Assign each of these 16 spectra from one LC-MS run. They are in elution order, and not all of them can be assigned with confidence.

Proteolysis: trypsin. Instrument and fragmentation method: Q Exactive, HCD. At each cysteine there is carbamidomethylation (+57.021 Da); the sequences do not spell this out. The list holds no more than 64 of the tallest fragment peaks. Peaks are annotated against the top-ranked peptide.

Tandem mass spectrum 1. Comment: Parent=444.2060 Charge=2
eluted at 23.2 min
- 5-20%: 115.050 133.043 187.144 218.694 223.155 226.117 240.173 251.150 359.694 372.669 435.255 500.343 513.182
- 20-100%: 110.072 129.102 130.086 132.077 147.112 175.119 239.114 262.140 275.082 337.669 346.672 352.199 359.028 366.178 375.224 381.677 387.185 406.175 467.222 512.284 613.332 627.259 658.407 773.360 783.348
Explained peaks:
imm. H	110.072
y1-H2O+	129.102
y1-NH3+	130.086
imm. C(cam)	133.043
y1+	147.112
internal-HI-CO	223.155
internal-TH	239.114
internal-HI	251.150
y2+	262.140
b2+	275.082
internal-THI	352.199
internal-HID	366.178
y3+	375.224
y6++	387.185
internal-THID	467.222
y4+	512.284
y5+	613.332
y6+	773.360
Peptide: NCTHIDK 0.99
Modifications: only the fixed ones
Neutral mass: 886.397 Da

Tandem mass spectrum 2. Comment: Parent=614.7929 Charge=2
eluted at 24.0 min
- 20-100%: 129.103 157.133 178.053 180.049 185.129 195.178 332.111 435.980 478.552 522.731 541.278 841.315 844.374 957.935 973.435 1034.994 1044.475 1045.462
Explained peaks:
y1-H2O+	129.103
a2+	157.133
b2+	185.129
y9++	522.731
y4+	541.278
y7+	844.374
y8+	973.435
y9+	1044.475
Peptide: LAAESSEHEQK 0.90
Modifications: none
Neutral mass: 1227.571 Da

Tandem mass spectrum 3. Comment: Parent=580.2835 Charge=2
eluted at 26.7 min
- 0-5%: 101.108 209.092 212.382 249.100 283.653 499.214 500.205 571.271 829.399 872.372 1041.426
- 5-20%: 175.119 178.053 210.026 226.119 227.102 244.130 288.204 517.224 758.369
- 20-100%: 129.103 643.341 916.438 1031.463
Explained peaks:
a1+	101.108
y1+	175.119
b2-H2O+	226.119
b2-NH3+	227.102
b2+	244.130
y2+	288.204
b5-H2O+	499.214
b5-NH3+	500.205
b5+	517.224
y5+	643.341
y6+	758.369
y7+	829.399
b8+	872.372
y8+	916.438
y9+	1031.463
Peptide: KDSADPEEIR 0.99
Modifications: none
Neutral mass: 1158.552 Da

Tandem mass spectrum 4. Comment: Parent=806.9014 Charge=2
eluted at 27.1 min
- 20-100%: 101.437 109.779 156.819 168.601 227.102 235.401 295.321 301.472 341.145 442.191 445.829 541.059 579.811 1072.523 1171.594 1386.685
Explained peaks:
b2+	227.102
b3+	341.145
b4+	442.191
y9+	1072.523
y10+	1171.594
y12+	1386.685
Peptide: PENTVAQNQEQQVK 0.90
Modifications: none
Neutral mass: 1611.788 Da

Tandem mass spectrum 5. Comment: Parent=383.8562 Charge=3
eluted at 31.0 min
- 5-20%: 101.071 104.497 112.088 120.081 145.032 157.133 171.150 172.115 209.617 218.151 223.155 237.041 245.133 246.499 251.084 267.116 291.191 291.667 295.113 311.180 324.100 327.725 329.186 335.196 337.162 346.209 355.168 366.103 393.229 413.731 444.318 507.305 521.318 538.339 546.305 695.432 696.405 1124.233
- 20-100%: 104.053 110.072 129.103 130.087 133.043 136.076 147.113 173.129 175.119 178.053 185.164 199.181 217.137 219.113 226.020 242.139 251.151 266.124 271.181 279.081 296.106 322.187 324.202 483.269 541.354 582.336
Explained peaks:
imm. Q	101.071
imm. M	104.053
imm. H	110.072
y1-H2O+	129.103
y1-NH3+	130.087
a1+	133.043
imm. Y	136.076
y1+	147.113
y2+	218.151
y4++	242.139
y5++	291.667
a2+	296.106
b2+	324.100
y3-NH3+	329.186
internal-HQA	337.162
y3+	346.209
y7++	413.731
y4+	483.269
y5+	582.336
y6+	695.432
Peptide: CYMLVHQAK 0.99
Modifications: only the fixed ones
Neutral mass: 1148.547 Da

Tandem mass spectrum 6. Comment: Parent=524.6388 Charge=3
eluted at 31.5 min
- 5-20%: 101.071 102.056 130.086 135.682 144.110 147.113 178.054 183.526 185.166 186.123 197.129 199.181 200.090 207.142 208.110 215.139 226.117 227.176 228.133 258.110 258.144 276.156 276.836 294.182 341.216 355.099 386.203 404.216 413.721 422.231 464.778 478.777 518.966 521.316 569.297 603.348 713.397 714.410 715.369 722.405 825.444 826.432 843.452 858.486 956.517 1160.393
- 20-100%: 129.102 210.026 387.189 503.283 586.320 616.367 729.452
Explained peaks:
imm. Q	101.071
imm. E	102.056
y1-H2O+	129.102
y1-NH3+	130.086
y1+	147.113
b2+	186.123
internal-TL-H2O	197.129
internal-II-CO	199.181
internal-TL	215.139
internal-II	227.176
internal-VQ	228.133
internal-QE	258.110
y2-H2O+	258.144
y2+	276.156
internal-IVQ	341.216
y3-H2O+	386.203
y3-NH3+	387.189
y3+	404.216
b8-NH3++	413.721
b8++	422.231
b9++	478.777
y4+	503.283
precursor-NH3+++	518.966
b6-NH3+	569.297
b6+	586.320
y5+	616.367
b13++	713.397
b7+	714.410
y13++	722.405
y6+	729.452
b8-H2O+	825.444
b8-NH3+	826.432
b8+	843.452
y7+	858.486
Peptide: KGTLADKEIIVQEK 0.99
Modifications: none
Neutral mass: 1570.895 Da

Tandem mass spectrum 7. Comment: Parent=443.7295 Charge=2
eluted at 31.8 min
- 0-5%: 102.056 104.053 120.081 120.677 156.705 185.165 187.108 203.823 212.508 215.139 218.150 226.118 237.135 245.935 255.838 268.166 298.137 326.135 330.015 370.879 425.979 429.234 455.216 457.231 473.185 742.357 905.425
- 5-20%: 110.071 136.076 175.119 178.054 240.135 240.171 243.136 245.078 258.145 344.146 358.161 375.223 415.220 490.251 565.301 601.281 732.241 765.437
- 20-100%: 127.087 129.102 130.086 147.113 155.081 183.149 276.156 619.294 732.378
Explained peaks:
imm. E	102.056
a2+	127.087
y1-H2O+	129.102
y1-NH3+	130.086
y1+	147.113
b2+	155.081
internal-IE-CO	215.139
a3+	240.171
internal-IE	243.136
internal-ED	245.078
y2-H2O+	258.145
b3+	268.166
y2+	276.156
internal-EDV-H2O	326.135
internal-EDV	344.146
internal-IED	358.161
y3+	375.223
y7++	415.220
internal-PIED	455.216
internal-IEDV	457.231
internal-EDVE	473.185
y4+	490.251
y5-H2O+	601.281
y5+	619.294
y6+	732.378
Peptide: GPIEDVEK 0.99
Modifications: none
Neutral mass: 885.444 Da

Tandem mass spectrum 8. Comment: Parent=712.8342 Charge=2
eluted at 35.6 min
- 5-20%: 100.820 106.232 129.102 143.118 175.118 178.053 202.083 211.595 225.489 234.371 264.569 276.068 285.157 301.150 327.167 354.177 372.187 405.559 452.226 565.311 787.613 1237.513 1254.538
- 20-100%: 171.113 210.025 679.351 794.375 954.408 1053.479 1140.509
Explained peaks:
a2+	143.118
b2+	171.113
y1+	175.118
internal-NS	202.083
b3+	285.157
internal-NSV	301.150
b4-H2O+	354.177
b4+	372.187
y3+	452.226
y4+	565.311
y5+	679.351
y6+	794.375
y7+	954.408
y8+	1053.479
y9+	1140.509
y10-NH3+	1237.513
y10+	1254.538
Peptide: VANSVCDNLNYR 0.99
Modifications: only the fixed ones
Neutral mass: 1423.654 Da

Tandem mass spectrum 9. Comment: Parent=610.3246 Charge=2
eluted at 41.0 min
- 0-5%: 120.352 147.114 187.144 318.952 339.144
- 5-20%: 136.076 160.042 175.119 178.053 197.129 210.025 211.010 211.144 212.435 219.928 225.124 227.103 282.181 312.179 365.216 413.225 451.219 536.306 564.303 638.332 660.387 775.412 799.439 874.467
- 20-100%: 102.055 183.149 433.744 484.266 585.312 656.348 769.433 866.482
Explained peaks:
imm. E	102.055
y1+	175.119
internal-PI-CO	183.149
a2+	197.129
internal-PI	211.144
b2+	225.124
internal-EP	227.103
internal-PIA	282.181
y2+	312.179
y3+	413.225
y8++	433.744
b4+	451.219
y4+	484.266
a5+	536.306
b5+	564.303
y5+	585.312
y6-H2O+	638.332
y6+	656.348
y7+	769.433
y8+	866.482
Peptide: [Gln->pyro-Glu]-QIEPIATATHR 0.99
Modifications: cyclisation to pyroglutamate on the N-terminus
Neutral mass: 1218.635 Da

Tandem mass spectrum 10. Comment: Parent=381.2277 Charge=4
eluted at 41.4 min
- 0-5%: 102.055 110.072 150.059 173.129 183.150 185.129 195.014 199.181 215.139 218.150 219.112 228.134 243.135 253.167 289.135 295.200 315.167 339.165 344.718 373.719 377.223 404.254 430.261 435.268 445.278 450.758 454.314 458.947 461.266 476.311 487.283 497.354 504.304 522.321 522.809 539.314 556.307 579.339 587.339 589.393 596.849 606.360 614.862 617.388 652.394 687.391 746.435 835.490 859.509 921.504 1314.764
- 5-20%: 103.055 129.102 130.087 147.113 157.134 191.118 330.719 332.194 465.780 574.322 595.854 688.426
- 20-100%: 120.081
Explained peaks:
imm. E	102.055
imm. H	110.072
imm. F	120.081
y1-H2O+	129.102
y1-NH3+	130.087
y1+	147.113
internal-AL-CO	157.134
internal-AL	185.129
a2+	191.118
internal-LE-CO	215.139
y2+	218.150
b2+	219.112
internal-IN	228.134
internal-LE	243.135
y3-NH3+	315.167
b3+	332.194
y11+++	435.268
b4+	445.278
internal-ALLR	454.314
y12+++	458.947
y8++	461.266
b8-H2O++	465.780
internal-LRPH	504.304
b9++	539.314
y5-H2O+	556.307
y5+	574.322
b10-NH3++	587.339
b10++	595.854
y11++	652.394
y6+	687.391
b7+	835.490
y8+	921.504
Peptide: FALLRPHLEINAK 0.99
Modifications: none
Neutral mass: 1520.882 Da

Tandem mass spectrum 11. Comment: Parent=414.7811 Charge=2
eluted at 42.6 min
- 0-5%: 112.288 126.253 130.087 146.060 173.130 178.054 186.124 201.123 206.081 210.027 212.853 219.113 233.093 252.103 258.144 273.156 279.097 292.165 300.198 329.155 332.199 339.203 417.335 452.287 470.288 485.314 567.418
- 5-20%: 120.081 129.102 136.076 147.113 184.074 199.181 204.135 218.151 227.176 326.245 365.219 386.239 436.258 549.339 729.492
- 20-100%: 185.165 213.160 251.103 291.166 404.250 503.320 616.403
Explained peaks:
y1-H2O+	129.102
y1-NH3+	130.087
y1+	147.113
internal-LS-CO	173.130
a2+	185.165
y2-H2O+	186.124
internal-IL-CO	199.181
internal-LS	201.123
y2+	204.135
b2+	213.160
internal-IL	227.176
internal-LSG	258.144
y3-H2O+	273.156
y3+	291.166
b3+	326.245
y4-H2O+	386.239
y4+	404.250
y5-H2O+	485.314
y5+	503.320
y6+	616.403
y7+	729.492
Peptide: VILVLSGK 0.50; VLLVLSGK 0.50
Neutral mass: 827.548 Da

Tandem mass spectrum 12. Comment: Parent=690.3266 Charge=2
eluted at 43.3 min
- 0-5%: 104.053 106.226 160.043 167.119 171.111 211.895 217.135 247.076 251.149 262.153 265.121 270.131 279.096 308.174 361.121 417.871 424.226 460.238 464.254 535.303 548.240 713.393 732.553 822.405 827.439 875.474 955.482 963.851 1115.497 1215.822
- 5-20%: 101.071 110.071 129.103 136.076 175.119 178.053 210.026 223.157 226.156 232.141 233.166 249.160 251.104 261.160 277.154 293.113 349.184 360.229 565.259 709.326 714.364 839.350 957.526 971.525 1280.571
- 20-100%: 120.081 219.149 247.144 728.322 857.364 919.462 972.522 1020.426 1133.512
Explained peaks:
imm. F	120.081
imm. Y	136.076
y1+	175.119
a2+	219.149
internal-FI-CO	233.166
b2+	247.144
internal-IY-CO	249.160
internal-YS	251.104
internal-FI	261.160
y2+	262.153
internal-YE-CO	265.121
internal-IY	277.154
internal-YE	293.113
y3+	349.184
b3+	360.229
internal-FIY	424.226
y5+	565.259
y6+	728.322
y7-H2O+	839.350
y7+	857.364
y8+	1020.426
y9-H2O+	1115.497
y9+	1133.512
y10+	1280.571
Peptide: VFIYEYSESSR 0.99
Modifications: none
Neutral mass: 1378.639 Da

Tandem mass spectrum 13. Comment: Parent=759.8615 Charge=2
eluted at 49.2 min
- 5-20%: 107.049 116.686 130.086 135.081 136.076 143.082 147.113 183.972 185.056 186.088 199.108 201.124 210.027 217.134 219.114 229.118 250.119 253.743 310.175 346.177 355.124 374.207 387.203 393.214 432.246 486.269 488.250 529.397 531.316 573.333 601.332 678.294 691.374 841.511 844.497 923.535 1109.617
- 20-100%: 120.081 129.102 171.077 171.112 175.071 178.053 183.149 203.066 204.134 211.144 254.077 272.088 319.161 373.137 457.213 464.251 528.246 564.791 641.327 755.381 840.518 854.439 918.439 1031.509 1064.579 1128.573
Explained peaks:
y1-H2O+	129.102
y1-NH3+	130.086
imm. Y	136.076
y1+	147.113
a2+	175.071
internal-PL-CO	183.149
b2-H2O+	185.056
b2+	203.066
internal-PL	211.144
b3-H2O+	272.088
y2+	310.175
b4-H2O+	373.137
internal-PLY	374.207
y3-CH4SO+	393.214
y3+	457.213
y4-CH4SO+	464.251
internal-PLYN	488.250
y4+	528.246
y9++	564.791
internal-PLYNI	601.332
y5+	641.327
y6-CH4SO+	691.374
y6+	755.381
y7-CH4SO+	854.439
y7+	918.439
y8+	1031.509
y9-CH4SO+	1064.579
y9+	1128.573
Peptide: DSSTPLYNIAM[Oxidation]YK 0.99
Modifications: oxidation on M11
Neutral mass: 1517.708 Da
Probable second peptide in the scan: TPFGQM[Oxidation]PVLVIDGK, charge 2, m/z 759.41; its peaks: b2+ 199.108, y2+ 204.134, y3+ 319.161, b3+ 346.177, y4+ 432.246, y5+ 531.316, b6+ 678.294, y8+ 840.518

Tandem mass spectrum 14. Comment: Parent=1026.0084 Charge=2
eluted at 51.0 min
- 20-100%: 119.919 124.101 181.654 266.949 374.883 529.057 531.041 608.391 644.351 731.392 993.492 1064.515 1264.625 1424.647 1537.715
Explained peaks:
y6+	644.351
y7+	731.392
y9+	993.492
y10+	1064.515
y12+	1264.625
y13+	1424.647
y14+	1537.715
Peptide: GQTQVLCTVAFDSPESALK 0.90
Modifications: only the fixed ones
Neutral mass: 2050.002 Da

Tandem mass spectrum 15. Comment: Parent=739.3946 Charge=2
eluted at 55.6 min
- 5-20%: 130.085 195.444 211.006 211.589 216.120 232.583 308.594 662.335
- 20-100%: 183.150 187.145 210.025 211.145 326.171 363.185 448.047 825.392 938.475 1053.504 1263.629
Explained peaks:
y1-NH3+	130.085
internal-LP-CO	183.150
a2+	187.145
internal-LP	211.145
internal-PID	326.171
y3+	363.185
y6+	662.335
y7+	825.392
y8+	938.475
y9+	1053.504
y11+	1263.629
Peptide: TLPIDIYEGITDK 0.99
Modifications: none
Neutral mass: 1476.775 Da

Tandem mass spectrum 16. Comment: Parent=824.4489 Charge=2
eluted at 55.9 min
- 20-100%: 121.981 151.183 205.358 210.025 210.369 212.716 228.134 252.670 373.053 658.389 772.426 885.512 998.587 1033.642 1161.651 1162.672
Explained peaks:
b2+	228.134
y6+	658.389
y7+	772.426
y8+	885.512
y9+	998.587
y10+	1161.651
Peptide: INAGMYILNPSVLSR 0.45; INAGMYLLNPSVLSR 0.45
Neutral mass: 1646.883 Da